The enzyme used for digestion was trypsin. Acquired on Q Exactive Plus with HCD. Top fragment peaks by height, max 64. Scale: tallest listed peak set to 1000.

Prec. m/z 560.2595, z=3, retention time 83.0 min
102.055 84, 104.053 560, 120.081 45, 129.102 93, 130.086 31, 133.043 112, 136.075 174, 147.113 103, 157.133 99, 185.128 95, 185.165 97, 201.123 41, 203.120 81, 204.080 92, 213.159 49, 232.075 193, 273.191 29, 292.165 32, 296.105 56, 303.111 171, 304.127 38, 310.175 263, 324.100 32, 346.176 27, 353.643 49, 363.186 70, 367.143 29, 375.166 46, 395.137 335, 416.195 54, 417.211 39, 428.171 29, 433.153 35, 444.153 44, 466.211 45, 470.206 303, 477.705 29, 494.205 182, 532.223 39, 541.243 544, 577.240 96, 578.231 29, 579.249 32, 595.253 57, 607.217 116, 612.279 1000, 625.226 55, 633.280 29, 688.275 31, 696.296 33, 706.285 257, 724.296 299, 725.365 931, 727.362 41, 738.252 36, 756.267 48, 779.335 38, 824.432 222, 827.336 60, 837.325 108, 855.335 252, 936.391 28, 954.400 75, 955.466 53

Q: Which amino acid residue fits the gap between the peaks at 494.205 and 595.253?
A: The spacing of 101.048 matches threonine (T), whose residue mass is 101.048.

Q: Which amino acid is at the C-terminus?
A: K, that is, lysine.

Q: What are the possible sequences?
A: C[Carbamidomethyl]AYVTEMVLAAC[Carbamidomethyl]YK
Match probability: 0.99

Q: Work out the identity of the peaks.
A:
147.113: y(1)
310.175: y(2)
470.206: y(3)
541.243: y(4)
612.279: y(5)
725.365: y(6)
363.186: y(6)²⁺
824.432: y(7)
955.466: y(8)
232.075: b(2)
395.137: b(3)
494.205: b(4)
595.253: b(5)
724.296: b(6)
855.335: b(7)
954.400: b(8)
129.102: y(1)-H2O
130.086: y(1)-NH3
292.165: y(2)-H2O
577.240: b(5)-H2O
706.285: b(6)-H2O
837.325: b(7)-H2O
936.391: b(8)-H2O
133.043: a(1)
204.080: a(2)
367.143: a(3)
466.211: a(4)
696.296: a(6)
827.336: a(7)
157.133: int LA-CO
185.128: int LA
185.165: int VL-CO
201.123: int VT
213.159: int VL
296.105: int C[Carbamidomethyl]Y-CO
303.111: int AAC[Carbamidomethyl]
324.100: int C[Carbamidomethyl]Y
416.195: int LAAC[Carbamidomethyl]
102.055: imm(E)
104.053: imm(M)
136.075: imm(Y)